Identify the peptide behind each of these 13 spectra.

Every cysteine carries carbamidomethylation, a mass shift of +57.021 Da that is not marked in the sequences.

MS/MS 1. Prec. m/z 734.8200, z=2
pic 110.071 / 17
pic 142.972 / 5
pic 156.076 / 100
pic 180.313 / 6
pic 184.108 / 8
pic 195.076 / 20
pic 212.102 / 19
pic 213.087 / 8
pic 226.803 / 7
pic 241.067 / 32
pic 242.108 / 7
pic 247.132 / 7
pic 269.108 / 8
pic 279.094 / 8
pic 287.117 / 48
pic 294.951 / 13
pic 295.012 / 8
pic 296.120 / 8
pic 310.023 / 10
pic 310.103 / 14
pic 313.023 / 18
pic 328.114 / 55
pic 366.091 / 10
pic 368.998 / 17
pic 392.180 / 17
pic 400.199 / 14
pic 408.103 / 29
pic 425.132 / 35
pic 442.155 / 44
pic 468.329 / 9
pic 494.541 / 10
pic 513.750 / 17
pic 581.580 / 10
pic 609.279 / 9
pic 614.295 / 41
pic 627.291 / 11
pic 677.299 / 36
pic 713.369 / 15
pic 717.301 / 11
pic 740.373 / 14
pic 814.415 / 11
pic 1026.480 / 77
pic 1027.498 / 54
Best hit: NPDDPDTVDVIMH picked at isotope +1 (confidence 90%)
Bonds covered: 9 of 12
Residues whose order the peaks leave open: P5-D6, D9-V10
Annotation: 110.071 imm. H, 156.076 y1, 184.108 a2, 195.076 b2-17, 212.102 b2, 213.087 internal-PD, 269.108 y2-18, 287.117 y2, 310.103 b3-17, 328.114 internal-PDD, 400.199 y3, 425.132 b4-17, 442.155 b4, 513.750 y9^2, 614.295 y5, 677.299 y12^2, 713.369 y6, 814.415 y7, 1026.480 y9

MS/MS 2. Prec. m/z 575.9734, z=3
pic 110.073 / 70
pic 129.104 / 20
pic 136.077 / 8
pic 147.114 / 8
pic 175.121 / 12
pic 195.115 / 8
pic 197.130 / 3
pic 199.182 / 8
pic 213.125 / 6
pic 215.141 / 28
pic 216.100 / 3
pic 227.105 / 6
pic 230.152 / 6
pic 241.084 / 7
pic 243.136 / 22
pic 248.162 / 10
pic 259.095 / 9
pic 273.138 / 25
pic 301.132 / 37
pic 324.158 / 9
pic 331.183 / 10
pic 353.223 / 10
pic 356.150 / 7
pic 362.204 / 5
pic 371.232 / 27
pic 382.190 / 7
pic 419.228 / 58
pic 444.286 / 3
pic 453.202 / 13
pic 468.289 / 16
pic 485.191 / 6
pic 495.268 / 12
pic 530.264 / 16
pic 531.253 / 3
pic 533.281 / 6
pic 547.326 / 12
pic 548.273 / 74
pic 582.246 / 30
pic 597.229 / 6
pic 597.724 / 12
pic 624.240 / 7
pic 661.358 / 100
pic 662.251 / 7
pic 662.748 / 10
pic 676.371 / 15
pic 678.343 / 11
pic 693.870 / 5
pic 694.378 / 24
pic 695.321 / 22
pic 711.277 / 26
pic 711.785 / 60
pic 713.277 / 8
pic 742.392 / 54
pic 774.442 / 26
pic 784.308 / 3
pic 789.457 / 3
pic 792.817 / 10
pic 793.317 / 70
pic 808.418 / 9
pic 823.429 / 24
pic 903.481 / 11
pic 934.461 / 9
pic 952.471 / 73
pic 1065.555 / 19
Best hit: KLEPPEEEIIEGNTK (confidence 99%)
Precursor mass error: +8.8 ppm
Bonds covered: 11 of 14
Residues whose order the peaks leave open: K1-E3, P5-E6
Annotation: 129.104 y1-18, 147.114 y1, 195.115 internal-PP, 215.141 internal-LE-28, 216.100 internal-NT, 227.105 internal-EP, 230.152 y2-18, 241.084 internal-EE-18, 243.136 internal-LE, 248.162 y2, 259.095 internal-EE, 324.158 internal-EPP, 331.183 y6^2, 353.223 b3-18, 356.150 internal-PEE, 362.204 y3, 371.232 b3, 419.228 y4, 453.202 internal-EPPE, 468.289 b4, 485.191 internal-PEEE, 530.264 y5-18, 533.281 b9^2, 547.326 b5-18, 548.273 y5, 582.246 internal-PPEEE, 661.358 y6, 676.371 b6-18, 678.343 y12^2, 694.378 b6, 774.442 y7, 823.429 b7, 903.481 y8, 934.461 b8-18, 952.471 b8, 1065.555 b9

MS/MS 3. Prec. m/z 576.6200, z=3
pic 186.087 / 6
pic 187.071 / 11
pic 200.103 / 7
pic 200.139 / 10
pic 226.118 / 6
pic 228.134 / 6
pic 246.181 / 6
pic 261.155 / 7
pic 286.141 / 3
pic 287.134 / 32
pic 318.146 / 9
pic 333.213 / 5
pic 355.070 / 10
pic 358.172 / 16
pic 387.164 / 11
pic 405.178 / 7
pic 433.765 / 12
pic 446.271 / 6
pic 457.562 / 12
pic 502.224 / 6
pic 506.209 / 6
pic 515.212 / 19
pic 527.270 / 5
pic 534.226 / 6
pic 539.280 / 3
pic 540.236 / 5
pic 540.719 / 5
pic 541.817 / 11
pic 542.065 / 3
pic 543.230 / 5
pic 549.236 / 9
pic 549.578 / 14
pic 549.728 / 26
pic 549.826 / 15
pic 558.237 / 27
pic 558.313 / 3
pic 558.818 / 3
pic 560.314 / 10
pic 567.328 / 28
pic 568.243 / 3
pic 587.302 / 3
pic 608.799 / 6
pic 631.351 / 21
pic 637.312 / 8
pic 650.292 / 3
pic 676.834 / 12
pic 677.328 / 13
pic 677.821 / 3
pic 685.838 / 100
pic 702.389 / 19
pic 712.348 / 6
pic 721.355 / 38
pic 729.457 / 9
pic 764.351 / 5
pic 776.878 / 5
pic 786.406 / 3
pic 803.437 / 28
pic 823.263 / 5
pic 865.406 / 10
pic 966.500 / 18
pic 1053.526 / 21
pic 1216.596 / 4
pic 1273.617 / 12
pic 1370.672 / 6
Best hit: TGQAPGYSYTAANKNKG (confidence 99%)
Precursor mass error: +6.2 ppm
Bonds covered: 11 of 16
Residues whose order the peaks leave open: T1-Q3, K14-G17
Annotation: 186.087 internal-GQ, 200.103 internal-QA, 226.118 internal-APG, 287.134 b3, 318.146 internal-PGY, 358.172 b4, 405.178 internal-PGYS, 446.271 y4, 515.212 internal-YSYT, 527.270 y10^2, 560.314 y5, 568.243 internal-PGYSY, 608.799 y11^2, 631.351 y6, 637.312 y12^2, 676.834 y13-18^2, 677.328 y13-17^2, 685.838 y13^2, 702.389 y7, 712.348 y14-18^2, 721.355 y14^2, 776.878 y15-17^2, 786.406 y8-17, 803.437 y8, 966.500 y9, 1053.526 y10, 1216.596 y11, 1273.617 y12, 1370.672 y13

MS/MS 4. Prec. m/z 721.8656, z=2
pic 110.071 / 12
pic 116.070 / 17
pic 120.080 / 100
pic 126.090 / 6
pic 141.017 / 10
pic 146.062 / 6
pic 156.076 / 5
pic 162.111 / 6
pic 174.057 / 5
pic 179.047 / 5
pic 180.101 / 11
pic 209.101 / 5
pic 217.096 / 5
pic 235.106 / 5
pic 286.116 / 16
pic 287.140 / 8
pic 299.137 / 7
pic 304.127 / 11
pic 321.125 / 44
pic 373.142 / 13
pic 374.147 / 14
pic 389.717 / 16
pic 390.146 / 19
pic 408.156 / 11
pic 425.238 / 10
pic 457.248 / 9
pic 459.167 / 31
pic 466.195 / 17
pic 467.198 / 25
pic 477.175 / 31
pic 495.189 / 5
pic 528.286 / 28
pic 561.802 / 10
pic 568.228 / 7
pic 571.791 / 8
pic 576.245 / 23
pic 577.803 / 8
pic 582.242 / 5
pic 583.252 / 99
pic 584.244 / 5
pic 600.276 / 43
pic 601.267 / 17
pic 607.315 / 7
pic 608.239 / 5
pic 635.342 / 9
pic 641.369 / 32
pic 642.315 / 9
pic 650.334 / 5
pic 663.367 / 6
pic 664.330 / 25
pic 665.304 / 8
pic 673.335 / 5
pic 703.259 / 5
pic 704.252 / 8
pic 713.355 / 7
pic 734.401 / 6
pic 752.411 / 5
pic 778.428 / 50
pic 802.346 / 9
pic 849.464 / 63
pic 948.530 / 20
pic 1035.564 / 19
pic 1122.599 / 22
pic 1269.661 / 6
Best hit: (ac)-MFSSVAHLARANP (confidence 99%)
Precursor mass error: +2.1 ppm
Bonds covered: 12 of 12
Residues whose order the peaks leave open: none
Annotation: 110.071 imm. H, 116.070 y1, 120.080 imm. F, 146.062 a1, 174.057 b1, 209.101 internal-AH, 217.096 internal-FS-18, 235.106 internal-FS, 321.125 b2, 389.717 y7^2, 390.146 b3-18, 408.156 b3, 425.238 y8^2, 457.248 y4, 477.175 b4-18, 495.189 b4, 528.286 y5, 561.802 y11^2, 571.791 b10^2, 576.245 b5-18, 607.315 b11^2, 635.342 y12^2, 641.369 y6, 664.330 b12^2, 713.355 prec-17^2, 778.428 y7, 802.346 b7, 849.464 y8, 948.530 y9, 1035.564 y10, 1122.599 y11, 1269.661 y12

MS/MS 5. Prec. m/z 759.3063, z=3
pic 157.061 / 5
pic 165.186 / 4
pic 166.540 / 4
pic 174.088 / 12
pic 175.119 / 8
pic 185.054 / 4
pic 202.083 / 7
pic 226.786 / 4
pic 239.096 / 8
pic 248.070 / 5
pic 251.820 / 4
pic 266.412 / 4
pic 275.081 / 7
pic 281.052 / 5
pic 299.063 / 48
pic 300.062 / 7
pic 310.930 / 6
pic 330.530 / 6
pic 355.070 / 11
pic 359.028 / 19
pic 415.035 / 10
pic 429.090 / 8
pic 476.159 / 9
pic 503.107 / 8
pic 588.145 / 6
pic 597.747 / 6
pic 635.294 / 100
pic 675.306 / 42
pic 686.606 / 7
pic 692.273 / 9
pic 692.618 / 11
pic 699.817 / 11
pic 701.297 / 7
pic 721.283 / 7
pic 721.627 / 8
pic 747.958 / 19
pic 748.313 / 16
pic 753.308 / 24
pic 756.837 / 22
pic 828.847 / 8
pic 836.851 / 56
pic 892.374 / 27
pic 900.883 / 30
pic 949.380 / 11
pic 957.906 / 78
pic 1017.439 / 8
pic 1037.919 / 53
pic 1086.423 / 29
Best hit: NSCNQCNEPRPEDSRPSGGD (confidence 90%)
Precursor mass error: -0.3 ppm
Bonds covered: 8 of 19
Residues whose order the peaks leave open: N1-S2, P9-D13, S14-D20
Annotation: 174.088 a2, 185.054 b2-17, 202.083 b2, 248.070 internal-SC, 275.081 internal-CN, 476.159 b4, 635.294 y12^2, 675.306 y7, 699.817 y13^2, 753.308 prec-18^3, 756.837 y14^2, 836.851 y15^2, 892.374 y16-17^2, 900.883 y16^2, 957.906 y17^2, 1037.919 y18^2

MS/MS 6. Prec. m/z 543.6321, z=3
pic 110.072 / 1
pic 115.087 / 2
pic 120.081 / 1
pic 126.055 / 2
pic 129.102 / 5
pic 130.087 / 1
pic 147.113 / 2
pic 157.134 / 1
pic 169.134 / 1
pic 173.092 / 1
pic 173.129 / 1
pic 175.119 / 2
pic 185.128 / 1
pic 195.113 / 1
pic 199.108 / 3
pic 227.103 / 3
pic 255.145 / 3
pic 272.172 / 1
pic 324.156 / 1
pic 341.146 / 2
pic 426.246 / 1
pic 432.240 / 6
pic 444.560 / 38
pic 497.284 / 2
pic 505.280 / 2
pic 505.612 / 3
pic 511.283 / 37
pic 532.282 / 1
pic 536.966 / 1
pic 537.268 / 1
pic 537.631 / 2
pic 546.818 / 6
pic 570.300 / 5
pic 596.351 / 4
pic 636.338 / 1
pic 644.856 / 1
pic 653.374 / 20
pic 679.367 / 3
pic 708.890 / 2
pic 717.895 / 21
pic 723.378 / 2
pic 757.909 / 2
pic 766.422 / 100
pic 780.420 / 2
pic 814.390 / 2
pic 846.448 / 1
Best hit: PPENVVARPVPSNPR (confidence 99%)
Precursor mass error: -3.0 ppm
Bonds covered: 10 of 14
Residues whose order the peaks leave open: A7-R8, P9-V10, P11-N13
Annotation: 175.119 y1, 195.113 b2, 199.108 internal-PE-28, 227.103 internal-PE, 255.145 y2-17, 272.172 y2, 324.156 b3, 341.146 internal-PEN, 432.240 b8^2, 497.284 y9^2, 511.283 y14^3, 537.268 b5, 537.631 prec-18^3, 546.818 y10^2, 570.300 y5, 596.351 y11^2, 636.338 b6, 644.856 y12-17^2, 653.374 y12^2, 679.367 b13^2, 708.890 y13-18^2, 717.895 y13^2, 757.909 y14-17^2, 766.422 y7, 846.448 b8-17

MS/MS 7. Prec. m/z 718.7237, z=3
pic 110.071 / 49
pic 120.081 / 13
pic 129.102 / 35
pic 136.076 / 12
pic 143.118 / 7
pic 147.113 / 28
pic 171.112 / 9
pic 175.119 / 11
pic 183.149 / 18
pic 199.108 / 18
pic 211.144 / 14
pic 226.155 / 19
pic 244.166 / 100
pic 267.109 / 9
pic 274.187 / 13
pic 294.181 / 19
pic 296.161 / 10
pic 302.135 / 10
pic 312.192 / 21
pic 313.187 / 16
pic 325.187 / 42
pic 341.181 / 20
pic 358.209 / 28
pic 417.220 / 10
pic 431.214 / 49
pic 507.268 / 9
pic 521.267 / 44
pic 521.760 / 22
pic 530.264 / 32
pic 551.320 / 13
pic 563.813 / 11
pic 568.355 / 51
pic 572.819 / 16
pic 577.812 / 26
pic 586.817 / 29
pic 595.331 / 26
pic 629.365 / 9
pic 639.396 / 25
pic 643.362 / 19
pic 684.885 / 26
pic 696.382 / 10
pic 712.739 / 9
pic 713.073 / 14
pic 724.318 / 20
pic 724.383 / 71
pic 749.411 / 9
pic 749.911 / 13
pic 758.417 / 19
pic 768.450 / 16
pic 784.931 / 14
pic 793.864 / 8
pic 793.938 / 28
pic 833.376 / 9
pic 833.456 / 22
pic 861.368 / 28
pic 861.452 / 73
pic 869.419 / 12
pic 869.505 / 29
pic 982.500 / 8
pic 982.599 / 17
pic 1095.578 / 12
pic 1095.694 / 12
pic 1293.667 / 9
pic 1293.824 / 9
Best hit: (ac)-RVAPEEHPTLLTEAPLNPK (confidence 90%)
Precursor mass error: +0.6 ppm
Bonds covered: 5 of 18
Residues whose order the peaks leave open: R1-H7, P8-T9, L10-L16
Annotation: 110.071 imm. H, 129.102 y1-18, 147.113 y1, 226.155 y2-18, 244.166 y2, 294.181 internal-PTL-18, 302.135 internal-TEA, 312.192 internal-PTL, 325.187 internal-PLN, 341.181 y3-17, 358.209 y3, 431.214 b7^2, 530.264 b9^2, 551.320 y5-17

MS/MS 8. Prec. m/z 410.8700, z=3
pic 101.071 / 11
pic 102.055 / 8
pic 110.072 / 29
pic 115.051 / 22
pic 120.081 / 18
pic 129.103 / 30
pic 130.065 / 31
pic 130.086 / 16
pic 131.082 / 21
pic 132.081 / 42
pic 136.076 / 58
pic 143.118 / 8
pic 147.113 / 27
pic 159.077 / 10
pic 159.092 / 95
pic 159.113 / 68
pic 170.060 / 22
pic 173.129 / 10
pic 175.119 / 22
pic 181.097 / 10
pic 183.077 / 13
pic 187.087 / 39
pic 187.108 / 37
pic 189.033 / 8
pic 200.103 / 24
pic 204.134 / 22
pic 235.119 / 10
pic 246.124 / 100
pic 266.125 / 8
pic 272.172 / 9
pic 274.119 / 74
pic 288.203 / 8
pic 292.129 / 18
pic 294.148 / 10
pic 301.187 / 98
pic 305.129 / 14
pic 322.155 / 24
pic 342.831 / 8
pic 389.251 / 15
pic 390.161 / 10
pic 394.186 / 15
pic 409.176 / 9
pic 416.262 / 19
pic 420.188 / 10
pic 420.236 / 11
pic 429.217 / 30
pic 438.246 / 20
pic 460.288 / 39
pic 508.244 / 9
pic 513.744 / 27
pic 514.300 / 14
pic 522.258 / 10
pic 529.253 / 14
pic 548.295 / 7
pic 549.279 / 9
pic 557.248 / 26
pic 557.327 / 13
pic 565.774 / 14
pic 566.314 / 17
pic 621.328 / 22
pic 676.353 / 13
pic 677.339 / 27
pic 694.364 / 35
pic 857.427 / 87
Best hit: VSWYQQHPGK picked at isotope +1 (confidence 90%)
Bonds covered: 8 of 9
Residues whose order the peaks leave open: none
Annotation: 101.071 imm. Q, 110.072 imm. H, 129.103 y1-18, 130.086 y1-17, 136.076 imm. Y, 147.113 y1, 159.092 imm. W, 159.113 a2, 187.108 b2, 204.134 y2, 235.119 internal-HP, 246.124 internal-SW-28, 266.125 internal-QH, 274.119 internal-SW, 292.129 internal-YQ, 301.187 y3, 394.186 internal-QQH, 420.188 internal-YQQ, 420.236 y4-18, 429.217 y7^2, 438.246 y4, 513.744 b8^2, 522.258 y8^2, 549.279 y5-17, 557.248 internal-YQQH, 565.774 y9^2, 677.339 y6-17, 694.364 y6, 857.427 y7

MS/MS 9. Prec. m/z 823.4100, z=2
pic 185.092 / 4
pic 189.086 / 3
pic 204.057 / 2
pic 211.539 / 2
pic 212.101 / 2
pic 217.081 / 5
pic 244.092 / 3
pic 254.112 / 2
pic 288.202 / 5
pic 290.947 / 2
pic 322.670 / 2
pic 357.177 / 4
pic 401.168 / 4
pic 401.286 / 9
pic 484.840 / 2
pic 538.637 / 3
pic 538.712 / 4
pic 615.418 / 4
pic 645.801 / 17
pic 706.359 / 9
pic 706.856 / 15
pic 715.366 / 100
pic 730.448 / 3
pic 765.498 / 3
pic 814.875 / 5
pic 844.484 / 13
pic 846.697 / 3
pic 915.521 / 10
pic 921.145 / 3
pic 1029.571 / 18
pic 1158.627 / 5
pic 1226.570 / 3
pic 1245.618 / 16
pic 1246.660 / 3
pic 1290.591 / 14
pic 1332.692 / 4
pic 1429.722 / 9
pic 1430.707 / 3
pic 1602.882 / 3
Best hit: SEPSSENANDTIILR (confidence 99%)
Precursor mass error: +6.0 ppm
Bonds covered: 11 of 14
Residues whose order the peaks leave open: S1-E2, T11-I12, L14-R15
Annotation: 185.092 internal-PS, 189.086 a2, 217.081 b2, 244.092 internal-EN, 288.202 y2, 401.168 b4, 401.286 y3, 615.418 y5, 706.359 y13-18^2, 706.856 y13-17^2, 715.366 y13^2, 730.448 y6, 844.484 y7, 915.521 y8, 1029.571 y9, 1158.627 y10, 1332.692 y12, 1429.722 y13

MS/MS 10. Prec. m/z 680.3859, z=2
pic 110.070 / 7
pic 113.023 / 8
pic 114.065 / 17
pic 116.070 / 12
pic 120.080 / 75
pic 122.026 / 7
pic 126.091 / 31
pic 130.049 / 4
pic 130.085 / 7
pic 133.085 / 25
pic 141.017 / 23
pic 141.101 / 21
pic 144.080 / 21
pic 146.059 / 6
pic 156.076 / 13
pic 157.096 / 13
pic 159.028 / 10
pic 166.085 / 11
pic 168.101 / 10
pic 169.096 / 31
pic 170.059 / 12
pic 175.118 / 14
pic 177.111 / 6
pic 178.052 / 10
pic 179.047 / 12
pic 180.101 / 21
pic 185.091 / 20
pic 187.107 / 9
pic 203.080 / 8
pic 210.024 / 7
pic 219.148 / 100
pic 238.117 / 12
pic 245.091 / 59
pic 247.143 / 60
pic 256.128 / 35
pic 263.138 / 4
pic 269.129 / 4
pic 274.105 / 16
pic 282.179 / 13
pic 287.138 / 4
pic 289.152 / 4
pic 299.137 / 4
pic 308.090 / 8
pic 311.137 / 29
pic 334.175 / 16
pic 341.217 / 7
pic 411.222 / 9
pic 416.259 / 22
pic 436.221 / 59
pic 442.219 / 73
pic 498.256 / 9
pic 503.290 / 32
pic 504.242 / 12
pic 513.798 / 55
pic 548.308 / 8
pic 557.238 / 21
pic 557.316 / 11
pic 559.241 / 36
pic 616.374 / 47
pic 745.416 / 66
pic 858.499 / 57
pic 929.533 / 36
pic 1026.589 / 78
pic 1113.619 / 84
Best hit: FVSPALELSGALR (confidence 99%)
Precursor mass error: +1.1 ppm
Bonds covered: 9 of 12
Residues whose order the peaks leave open: F1-V2, G10-L12
Annotation: 120.080 imm. F, 141.101 internal-PA-28, 157.096 internal-SP-28, 169.096 internal-PA, 175.118 y1, 185.091 internal-SP, 187.107 internal-VS, 219.148 a2, 238.117 internal-SPA-18, 247.143 b2, 256.128 internal-SPA, 282.179 internal-PAL, 334.175 b3, 411.222 internal-PALE, 416.259 y4, 503.290 y5, 513.798 y10^2, 548.308 y11-18^2, 557.316 y11^2, 616.374 y6, 745.416 y7, 858.499 y8, 929.533 y9, 1026.589 y10, 1113.619 y11

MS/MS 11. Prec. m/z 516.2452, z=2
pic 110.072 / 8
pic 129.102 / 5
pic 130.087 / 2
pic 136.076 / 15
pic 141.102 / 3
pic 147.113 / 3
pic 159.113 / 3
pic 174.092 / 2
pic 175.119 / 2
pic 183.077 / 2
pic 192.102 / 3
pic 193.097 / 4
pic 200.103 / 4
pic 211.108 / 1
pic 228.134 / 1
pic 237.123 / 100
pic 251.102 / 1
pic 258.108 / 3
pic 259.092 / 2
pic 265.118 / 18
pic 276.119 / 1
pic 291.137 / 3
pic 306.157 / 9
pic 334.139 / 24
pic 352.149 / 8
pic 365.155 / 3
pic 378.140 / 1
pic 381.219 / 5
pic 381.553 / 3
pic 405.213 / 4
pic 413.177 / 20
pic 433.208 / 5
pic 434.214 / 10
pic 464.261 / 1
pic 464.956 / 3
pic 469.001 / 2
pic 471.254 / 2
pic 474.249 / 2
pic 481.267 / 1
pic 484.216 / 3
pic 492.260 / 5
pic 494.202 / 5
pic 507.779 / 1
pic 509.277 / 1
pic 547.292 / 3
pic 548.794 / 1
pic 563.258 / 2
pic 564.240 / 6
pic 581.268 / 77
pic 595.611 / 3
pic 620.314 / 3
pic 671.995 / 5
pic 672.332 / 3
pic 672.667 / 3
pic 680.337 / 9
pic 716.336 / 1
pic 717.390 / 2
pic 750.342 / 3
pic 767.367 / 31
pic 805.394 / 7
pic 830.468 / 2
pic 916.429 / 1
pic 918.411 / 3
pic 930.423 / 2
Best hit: TYSVPAHQE (confidence 99%)
Precursor mass error: +3.8 ppm
Bonds covered: 7 of 8
Residues whose order the peaks leave open: Q8-E9
Annotation: 110.072 imm. H, 136.076 imm. Y, 237.123 a2, 251.102 internal-YS, 258.108 y2-18, 259.092 y2-17, 265.118 b2, 276.119 y2, 291.137 y5^2, 306.157 internal-PAH, 334.139 b3-18, 352.149 b3, 413.177 y3, 433.208 b4-18, 434.214 internal-PAHQ, 484.216 y4, 563.258 y5-18, 564.240 y5-17, 581.268 y5, 680.337 y6, 750.342 y7-17, 767.367 y7, 930.423 y8

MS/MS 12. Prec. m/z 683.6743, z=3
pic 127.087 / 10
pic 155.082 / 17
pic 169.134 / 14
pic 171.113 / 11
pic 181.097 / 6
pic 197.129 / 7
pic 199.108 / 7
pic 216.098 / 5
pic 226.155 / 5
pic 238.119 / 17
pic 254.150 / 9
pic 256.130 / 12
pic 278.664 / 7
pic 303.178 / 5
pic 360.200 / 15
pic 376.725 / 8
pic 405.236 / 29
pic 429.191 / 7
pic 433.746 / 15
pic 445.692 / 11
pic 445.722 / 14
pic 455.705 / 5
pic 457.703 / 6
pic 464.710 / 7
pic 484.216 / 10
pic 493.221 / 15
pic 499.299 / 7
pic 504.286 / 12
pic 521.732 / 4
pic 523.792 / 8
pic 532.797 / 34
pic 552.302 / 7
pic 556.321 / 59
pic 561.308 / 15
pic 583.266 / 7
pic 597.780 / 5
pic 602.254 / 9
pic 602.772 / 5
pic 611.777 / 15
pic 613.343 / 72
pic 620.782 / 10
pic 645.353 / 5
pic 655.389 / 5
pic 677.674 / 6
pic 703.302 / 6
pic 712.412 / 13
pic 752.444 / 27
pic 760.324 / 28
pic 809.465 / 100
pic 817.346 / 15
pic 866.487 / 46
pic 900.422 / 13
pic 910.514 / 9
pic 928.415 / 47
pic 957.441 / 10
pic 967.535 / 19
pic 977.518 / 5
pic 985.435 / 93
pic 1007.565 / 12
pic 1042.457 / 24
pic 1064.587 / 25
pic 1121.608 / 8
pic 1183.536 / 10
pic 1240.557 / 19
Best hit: SGDRGETGPAGPTGPVGPVGARG (confidence 99%)
Precursor mass error: -1.2 ppm
Bonds covered: 14 of 22
Residues whose order the peaks leave open: S1-E6, P18-V19, A21-G23
Annotation: 127.087 internal-GP-28, 155.082 internal-GP, 169.134 internal-PV-28, 171.113 internal-PT-28, 181.097 internal-PT-18, 197.129 internal-PV, 199.108 internal-PT, 238.119 internal-TGP-18, 254.150 internal-GPV, 256.130 internal-TGP, 278.664 y6^2, 303.178 y3, 360.200 y4, 405.236 y9^2, 429.191 b9^2, 433.746 y10^2, 455.705 b10-18^2, 464.710 b10^2, 484.216 b11-18^2, 493.221 b11^2, 523.792 y12-18^2, 532.797 y12^2, 552.302 y13-18^2, 556.321 y6, 561.308 y13^2, 583.266 b13-18^2, 602.254 b6, 611.777 b14-18^2, 613.343 y7, 620.782 b14^2, 645.353 y15^2, 677.674 prec-18^3, 703.302 b7, 712.412 y8, 760.324 b8, 809.465 y9, 866.487 y10, 900.422 a10, 928.415 b10, 957.441 a11, 967.535 y11, 985.435 b11, 1064.587 y12, 1121.608 y13, 1183.536 b13, 1240.557 b14

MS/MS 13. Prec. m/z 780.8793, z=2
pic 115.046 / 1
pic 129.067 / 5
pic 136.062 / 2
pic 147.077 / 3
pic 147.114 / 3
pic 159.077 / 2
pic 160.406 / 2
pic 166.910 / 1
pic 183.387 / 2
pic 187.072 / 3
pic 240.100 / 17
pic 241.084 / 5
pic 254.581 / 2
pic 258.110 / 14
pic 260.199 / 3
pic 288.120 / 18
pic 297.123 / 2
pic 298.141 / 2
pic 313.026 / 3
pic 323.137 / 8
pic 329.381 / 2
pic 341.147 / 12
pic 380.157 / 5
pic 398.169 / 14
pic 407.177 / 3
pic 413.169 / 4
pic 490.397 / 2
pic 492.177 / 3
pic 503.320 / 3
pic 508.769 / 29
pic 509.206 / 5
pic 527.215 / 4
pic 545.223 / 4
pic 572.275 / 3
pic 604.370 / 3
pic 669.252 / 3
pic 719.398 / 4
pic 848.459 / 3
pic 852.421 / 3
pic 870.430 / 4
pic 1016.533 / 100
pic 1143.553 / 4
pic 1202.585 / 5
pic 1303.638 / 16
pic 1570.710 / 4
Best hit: EQTGEPAEDTSGVIK (confidence 99%)
Precursor mass error: +8.0 ppm
Bonds covered: 8 of 14
Residues whose order the peaks leave open: E1-Q2, G4-E5, P6-E8, S11-V13
Annotation: 147.114 y1, 159.077 internal-TG, 187.072 internal-GE, 240.100 b2-18, 241.084 b2-17, 258.110 b2, 260.199 y2, 288.120 internal-TGE, 298.141 internal-EPA, 341.147 b3-18, 398.169 b4-18, 413.169 internal-PAED, 503.320 y5, 508.769 y10^2, 527.215 b5-18, 545.223 b5, 604.370 y6, 719.398 y7, 1016.533 y10, 1202.585 y12, 1303.638 y13

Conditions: Species sampled: Homo sapiens. Which fragmentation method? HCD.